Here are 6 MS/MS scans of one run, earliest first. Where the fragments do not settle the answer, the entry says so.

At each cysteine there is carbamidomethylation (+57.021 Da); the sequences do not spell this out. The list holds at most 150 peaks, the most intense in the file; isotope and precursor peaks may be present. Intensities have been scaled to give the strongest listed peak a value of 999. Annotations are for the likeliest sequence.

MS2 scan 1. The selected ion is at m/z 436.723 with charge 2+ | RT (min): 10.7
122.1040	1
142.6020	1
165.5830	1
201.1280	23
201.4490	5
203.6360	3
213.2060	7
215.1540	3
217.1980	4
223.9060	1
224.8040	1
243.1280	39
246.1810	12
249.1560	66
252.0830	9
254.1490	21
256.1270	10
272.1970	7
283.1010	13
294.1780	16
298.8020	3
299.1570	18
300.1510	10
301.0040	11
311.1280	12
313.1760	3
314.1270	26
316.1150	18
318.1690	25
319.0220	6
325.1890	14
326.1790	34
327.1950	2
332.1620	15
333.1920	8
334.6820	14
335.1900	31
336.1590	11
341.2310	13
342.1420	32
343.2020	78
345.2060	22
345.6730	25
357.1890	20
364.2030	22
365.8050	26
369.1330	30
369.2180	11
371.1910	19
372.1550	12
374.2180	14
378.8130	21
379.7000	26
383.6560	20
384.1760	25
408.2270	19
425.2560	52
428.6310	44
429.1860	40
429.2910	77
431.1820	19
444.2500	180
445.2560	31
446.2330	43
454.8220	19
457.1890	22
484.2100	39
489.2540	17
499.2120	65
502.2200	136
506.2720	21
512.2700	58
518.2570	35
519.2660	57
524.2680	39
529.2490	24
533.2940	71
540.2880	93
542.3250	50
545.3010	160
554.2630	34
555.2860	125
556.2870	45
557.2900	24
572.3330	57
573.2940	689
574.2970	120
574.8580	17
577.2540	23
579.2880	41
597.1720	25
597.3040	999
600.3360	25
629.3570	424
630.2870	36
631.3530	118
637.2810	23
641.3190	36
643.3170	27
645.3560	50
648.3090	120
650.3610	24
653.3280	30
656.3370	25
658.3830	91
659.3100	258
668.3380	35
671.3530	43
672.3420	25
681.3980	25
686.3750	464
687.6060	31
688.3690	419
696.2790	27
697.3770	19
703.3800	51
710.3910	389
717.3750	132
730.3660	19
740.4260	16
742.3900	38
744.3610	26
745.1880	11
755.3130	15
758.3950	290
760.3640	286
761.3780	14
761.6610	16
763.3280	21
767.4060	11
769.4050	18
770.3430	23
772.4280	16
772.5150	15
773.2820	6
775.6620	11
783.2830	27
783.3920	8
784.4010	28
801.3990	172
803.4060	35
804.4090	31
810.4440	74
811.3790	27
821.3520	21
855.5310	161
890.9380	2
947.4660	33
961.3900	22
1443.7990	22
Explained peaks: 300.15 is b3; 326.18 is y3-NH3; 334.68 is y6-H2O++; 343.20 is y3; 429.19 is b4; 444.25 is y4; 445.26 is y4 isotope; 555.29 is y5-H2O; 556.29 is y5-H2O isotope; 557.29 is y5-H2O 2nd isotope; 573.29 is y5; 574.30 is y5 isotope; 686.38 is y6; 783.39 is y7-H2O; 801.40 is y7
Leading candidate: ADLETPAR
Confidence in the match: very likely, 90%
Share of listed intensity explained: 23%

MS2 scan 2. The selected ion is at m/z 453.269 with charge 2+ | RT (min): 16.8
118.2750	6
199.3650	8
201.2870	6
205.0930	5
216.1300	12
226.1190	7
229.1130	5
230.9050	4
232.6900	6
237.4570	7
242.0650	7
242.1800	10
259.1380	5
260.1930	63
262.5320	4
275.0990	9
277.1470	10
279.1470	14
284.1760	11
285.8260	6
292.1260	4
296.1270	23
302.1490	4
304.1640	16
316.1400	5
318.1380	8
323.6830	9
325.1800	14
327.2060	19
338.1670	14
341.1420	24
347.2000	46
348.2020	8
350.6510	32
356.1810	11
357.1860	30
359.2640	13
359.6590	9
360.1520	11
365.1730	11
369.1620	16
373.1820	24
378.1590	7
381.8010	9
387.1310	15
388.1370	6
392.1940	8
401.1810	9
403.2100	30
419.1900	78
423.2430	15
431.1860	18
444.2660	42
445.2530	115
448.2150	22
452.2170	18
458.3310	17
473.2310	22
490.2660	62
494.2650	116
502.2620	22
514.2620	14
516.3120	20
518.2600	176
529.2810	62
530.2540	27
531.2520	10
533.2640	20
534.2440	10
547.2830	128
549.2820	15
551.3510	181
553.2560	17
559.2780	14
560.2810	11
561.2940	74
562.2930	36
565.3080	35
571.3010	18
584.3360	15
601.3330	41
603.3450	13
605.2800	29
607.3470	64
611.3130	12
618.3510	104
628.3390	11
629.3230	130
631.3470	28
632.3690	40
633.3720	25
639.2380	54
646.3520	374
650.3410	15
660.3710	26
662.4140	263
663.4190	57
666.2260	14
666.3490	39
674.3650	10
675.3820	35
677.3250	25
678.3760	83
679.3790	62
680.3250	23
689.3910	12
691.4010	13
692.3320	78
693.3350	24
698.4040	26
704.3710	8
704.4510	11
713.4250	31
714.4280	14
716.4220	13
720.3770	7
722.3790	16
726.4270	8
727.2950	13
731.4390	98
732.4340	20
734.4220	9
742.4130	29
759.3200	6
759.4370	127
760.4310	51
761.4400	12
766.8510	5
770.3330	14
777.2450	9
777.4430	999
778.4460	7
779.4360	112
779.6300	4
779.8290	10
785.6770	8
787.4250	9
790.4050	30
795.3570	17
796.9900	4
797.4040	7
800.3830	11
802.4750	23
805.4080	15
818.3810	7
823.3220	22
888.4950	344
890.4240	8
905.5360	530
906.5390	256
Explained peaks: no ion series assigned
Leading candidate: unknown

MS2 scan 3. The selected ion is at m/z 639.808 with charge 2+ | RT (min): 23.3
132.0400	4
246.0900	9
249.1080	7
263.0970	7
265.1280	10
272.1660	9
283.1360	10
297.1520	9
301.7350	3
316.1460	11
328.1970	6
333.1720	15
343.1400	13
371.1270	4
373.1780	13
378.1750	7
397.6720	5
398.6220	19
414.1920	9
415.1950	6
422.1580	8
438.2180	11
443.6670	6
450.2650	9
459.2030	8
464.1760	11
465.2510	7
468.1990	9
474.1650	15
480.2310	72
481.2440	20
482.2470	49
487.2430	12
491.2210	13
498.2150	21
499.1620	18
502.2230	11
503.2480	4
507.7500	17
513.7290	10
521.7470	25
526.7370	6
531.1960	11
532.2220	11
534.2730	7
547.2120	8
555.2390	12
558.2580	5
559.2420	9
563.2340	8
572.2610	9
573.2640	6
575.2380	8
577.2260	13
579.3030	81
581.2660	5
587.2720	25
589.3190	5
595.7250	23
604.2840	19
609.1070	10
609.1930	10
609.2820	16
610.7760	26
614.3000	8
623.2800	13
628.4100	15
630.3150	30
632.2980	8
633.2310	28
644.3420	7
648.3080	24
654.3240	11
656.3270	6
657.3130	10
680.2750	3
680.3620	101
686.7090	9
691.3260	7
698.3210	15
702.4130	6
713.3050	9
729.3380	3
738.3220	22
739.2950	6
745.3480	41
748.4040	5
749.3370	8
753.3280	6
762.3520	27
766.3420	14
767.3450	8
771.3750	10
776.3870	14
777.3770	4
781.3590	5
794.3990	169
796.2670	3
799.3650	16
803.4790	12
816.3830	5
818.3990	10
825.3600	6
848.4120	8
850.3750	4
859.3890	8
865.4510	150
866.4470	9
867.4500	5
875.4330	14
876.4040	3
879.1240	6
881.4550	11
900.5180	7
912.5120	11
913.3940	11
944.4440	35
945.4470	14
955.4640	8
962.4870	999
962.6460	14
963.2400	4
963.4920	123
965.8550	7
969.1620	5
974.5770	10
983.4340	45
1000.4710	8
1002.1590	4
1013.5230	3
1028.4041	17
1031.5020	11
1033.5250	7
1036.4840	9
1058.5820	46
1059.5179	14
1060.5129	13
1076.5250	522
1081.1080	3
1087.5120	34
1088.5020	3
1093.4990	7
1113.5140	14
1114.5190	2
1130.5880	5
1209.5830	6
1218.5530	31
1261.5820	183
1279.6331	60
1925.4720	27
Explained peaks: no ion series assigned
Leading candidate: unknown

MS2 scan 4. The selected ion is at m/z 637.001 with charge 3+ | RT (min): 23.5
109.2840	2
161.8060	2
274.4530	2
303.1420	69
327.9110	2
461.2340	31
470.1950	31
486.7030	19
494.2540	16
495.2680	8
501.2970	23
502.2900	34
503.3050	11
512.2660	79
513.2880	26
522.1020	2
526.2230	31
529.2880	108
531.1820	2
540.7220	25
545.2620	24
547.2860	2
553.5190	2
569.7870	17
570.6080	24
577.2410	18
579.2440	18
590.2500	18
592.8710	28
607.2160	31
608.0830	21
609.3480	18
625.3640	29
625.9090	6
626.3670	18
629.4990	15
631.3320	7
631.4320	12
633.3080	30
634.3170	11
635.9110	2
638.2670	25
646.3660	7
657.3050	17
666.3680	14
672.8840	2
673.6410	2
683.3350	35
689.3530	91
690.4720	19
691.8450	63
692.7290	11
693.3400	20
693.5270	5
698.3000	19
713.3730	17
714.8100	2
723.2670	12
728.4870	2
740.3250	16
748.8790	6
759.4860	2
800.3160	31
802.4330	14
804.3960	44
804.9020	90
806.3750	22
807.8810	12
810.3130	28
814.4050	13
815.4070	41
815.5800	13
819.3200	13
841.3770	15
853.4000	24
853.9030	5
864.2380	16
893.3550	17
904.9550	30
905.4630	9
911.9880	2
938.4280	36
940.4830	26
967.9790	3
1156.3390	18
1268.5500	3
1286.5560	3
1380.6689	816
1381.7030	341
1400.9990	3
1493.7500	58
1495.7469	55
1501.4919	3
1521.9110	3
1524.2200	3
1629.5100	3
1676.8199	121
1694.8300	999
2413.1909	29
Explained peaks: 461.23 is y8-H2O++; 501.30 is a5; 512.27 is b5-NH3; 529.29 is b5; 545.26 is b10-H2O++; 579.24 is internal PETNH; 633.31 is y11-H2O++; 689.35 is y6; 802.43 is y7; 804.40 is y14++; 1380.67 is y12; 1493.75 is y13; 1676.82 is y15-H2O; 1694.83 is y15
Leading candidate: TLSNIPETNHINDITAR
Confidence in the match: very likely, 85%
Other candidates: anything else - long shot, 15%
Share of listed intensity explained: 58%

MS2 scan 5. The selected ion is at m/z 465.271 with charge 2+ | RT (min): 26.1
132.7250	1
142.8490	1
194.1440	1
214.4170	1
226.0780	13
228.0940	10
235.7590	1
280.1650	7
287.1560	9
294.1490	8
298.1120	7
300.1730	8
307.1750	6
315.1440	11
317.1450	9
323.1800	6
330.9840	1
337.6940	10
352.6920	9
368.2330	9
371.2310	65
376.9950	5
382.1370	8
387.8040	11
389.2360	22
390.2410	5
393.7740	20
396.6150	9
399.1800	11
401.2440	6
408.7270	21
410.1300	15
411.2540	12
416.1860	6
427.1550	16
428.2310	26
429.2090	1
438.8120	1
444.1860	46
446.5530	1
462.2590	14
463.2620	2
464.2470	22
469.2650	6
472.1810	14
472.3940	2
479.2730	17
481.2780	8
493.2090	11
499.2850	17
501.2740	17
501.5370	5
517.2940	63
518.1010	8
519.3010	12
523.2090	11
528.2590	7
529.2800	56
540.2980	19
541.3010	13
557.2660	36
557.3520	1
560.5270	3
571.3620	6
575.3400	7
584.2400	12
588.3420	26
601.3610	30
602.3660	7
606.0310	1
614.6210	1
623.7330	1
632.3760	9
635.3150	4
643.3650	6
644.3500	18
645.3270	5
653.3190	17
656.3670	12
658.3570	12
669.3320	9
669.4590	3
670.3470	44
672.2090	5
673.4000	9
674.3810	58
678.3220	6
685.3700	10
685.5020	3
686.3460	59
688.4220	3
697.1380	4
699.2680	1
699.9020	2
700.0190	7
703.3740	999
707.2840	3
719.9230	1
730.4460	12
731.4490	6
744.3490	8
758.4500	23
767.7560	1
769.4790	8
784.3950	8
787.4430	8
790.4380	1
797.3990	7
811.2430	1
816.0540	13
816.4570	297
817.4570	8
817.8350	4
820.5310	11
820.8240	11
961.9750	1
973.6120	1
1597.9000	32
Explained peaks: 315.14 is internal WQ; 371.23 is y3-H2O; 389.24 is y3; 390.24 is y3 isotope; 408.73 is y6++; 444.19 is internal WQE; 499.29 is y4-H2O; 517.29 is y4; 557.27 is internal IWQE; 653.32 is b5-NH3; 670.35 is b5; 685.37 is y5-H2O; 686.35 is y5-NH3; 703.37 is y5; 816.46 is y6; 817.46 is y6 isotope
Leading candidate: IIWQEIK
Confidence in the match: very likely, 95%
Share of listed intensity explained: 65%

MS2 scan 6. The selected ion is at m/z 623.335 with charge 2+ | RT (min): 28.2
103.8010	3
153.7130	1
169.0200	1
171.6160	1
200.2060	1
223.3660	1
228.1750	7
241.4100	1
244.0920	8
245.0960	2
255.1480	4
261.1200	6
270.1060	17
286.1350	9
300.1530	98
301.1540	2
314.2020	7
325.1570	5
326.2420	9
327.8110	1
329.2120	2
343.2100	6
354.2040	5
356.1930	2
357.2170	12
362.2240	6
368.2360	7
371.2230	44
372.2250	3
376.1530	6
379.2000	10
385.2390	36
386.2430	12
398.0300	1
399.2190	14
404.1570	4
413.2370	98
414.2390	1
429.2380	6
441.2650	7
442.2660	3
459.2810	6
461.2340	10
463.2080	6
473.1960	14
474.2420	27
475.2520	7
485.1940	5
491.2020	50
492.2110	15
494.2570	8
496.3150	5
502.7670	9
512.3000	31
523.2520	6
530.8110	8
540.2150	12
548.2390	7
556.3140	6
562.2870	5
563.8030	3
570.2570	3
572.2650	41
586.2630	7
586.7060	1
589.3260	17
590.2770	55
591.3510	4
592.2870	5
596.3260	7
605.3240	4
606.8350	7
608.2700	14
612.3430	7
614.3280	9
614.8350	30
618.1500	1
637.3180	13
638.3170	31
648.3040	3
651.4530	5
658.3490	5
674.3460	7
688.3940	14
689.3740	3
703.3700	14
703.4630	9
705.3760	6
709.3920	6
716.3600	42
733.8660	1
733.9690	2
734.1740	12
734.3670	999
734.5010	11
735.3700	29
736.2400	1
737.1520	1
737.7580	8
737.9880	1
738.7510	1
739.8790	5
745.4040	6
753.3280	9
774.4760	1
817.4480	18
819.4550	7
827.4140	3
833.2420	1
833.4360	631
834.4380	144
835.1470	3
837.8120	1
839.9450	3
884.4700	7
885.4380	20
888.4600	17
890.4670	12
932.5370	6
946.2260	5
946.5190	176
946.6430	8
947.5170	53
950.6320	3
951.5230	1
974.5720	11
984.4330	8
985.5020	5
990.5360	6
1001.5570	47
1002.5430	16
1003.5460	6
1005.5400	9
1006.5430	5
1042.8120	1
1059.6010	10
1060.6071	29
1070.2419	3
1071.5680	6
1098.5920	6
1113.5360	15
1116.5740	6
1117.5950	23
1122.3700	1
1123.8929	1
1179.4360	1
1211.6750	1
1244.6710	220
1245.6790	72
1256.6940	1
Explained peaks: 261.12 is internal PY; 300.15 is b3; 301.15 is b3 isotope; 326.24 is internal LIV; 385.24 is a4; 386.24 is a4 isotope; 413.24 is b4; 414.24 is b4 isotope; 441.27 is internal DLIV; 442.27 is internal DLIV isotope; 461.23 is internal VPYT; 512.30 is b5; 591.35 is b6-H2O; 614.33 is precursor-H2O++; 637.32 is y5; 716.36 is y6-H2O; 734.37 is y6; 735.37 is y6 isotope; 833.44 is y7; 834.44 is y7 isotope; 946.52 is y8; 947.52 is y8 isotope; 1059.60 is y9
Leading candidate: ADLIVPYTEPK
Confidence in the match: very likely, 95%
Share of listed intensity explained: 64%

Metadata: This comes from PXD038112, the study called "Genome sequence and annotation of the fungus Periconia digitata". Species sampled: Periconia digitata. Conditions of this sample: strain: Y3 (CNCM I-4278); material: mycelium. Enzyme used for proteolysis: trypsin. Instrument for these spectra: timsTOF Pro.